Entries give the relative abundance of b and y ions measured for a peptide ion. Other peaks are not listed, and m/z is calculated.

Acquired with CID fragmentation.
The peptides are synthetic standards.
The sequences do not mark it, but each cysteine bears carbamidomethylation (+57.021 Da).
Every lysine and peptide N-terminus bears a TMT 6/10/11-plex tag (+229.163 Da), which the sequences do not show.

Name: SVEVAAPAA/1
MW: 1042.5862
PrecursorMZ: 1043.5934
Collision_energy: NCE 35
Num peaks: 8
317.202 1 b1
416.271 1 b2
545.313 14 b3
644.382 20 b4
715.419 48 b5
786.456 100 b6
883.509 4 b7
954.546 9 b8

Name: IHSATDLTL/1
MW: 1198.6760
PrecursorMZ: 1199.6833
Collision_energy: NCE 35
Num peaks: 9
343.254 2 b1
480.313 11 b2
567.345 10 b3
638.382 9 b4
739.430 9 b5
854.457 100 b6
857.436 20 y8
967.541 69 b7
1068.589 32 b8

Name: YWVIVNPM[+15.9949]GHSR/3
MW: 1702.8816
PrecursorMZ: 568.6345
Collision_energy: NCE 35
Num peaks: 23
175.119 2 y1
262.151 5 y2
302.137 3 y5++
350.663 80 y6++
393.234 2 b1
399.210 11 y3
407.685 26 y7++
456.231 22 y4
457.219 24 y8++
513.761 7 y9++
579.313 8 b2
603.267 8 y5
656.335 1 y11++
678.381 81 b3
700.320 100 y6
721.876 7 b10++
765.392 2 b11++
791.465 97 b4
814.362 39 y7
890.534 31 b5
913.431 12 y8
1004.577 25 b6
1026.515 1 y9

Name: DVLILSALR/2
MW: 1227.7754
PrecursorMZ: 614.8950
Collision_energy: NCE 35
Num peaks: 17
175.119 5 y1
288.203 3 y2
345.197 57 b1
359.240 4 y3
442.800 4 y8++
444.266 30 b2
446.272 13 y4
557.350 77 b3
559.356 28 y5
670.434 100 b4
672.440 38 y6
783.518 52 b5
785.524 62 y7
870.550 31 b6
884.593 69 y8
941.587 29 b7
1054.671 20 b8

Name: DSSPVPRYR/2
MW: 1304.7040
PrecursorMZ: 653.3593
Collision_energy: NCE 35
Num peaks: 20
296.172 1 y4++
338.182 4 y2
345.197 43 b1
345.706 4 y5++
394.232 6 y6++
432.229 7 b2
437.748 2 y7++
481.264 100 y8++
484.772 11 b7++
494.283 15 y3
519.261 13 b3
566.303 27 b8++
591.336 15 y4
616.314 3 b4
715.382 23 b5
787.457 14 y6
874.489 5 y7
961.521 41 y8
968.536 5 b7
1131.600 10 b8

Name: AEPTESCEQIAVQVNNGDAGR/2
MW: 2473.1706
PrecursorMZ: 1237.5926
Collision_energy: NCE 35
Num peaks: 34
418.204 3 y4
430.250 66 b2
475.226 19 y5
527.303 8 b3
589.269 7 y6
628.350 10 b4
703.312 29 y7
757.393 60 b5
802.380 37 y8
815.884 2 y15++
844.425 13 b6
930.439 73 y9
974.445 3 y18++
1004.456 9 b7
1022.971 3 y19++
1029.507 60 y10
1087.493 3 y20++
1100.544 100 y11
1133.498 47 b8
1213.628 25 y12
1261.557 65 b9
1341.687 31 y13
1374.641 77 b10
1445.678 75 b11
1470.729 7 y14
1544.746 84 b12
1630.760 13 y15
1672.805 33 b13
1717.792 43 y16
1771.873 37 b14
1846.835 3 y17
1885.916 8 b15
1947.882 1 y18
1999.959 2 b16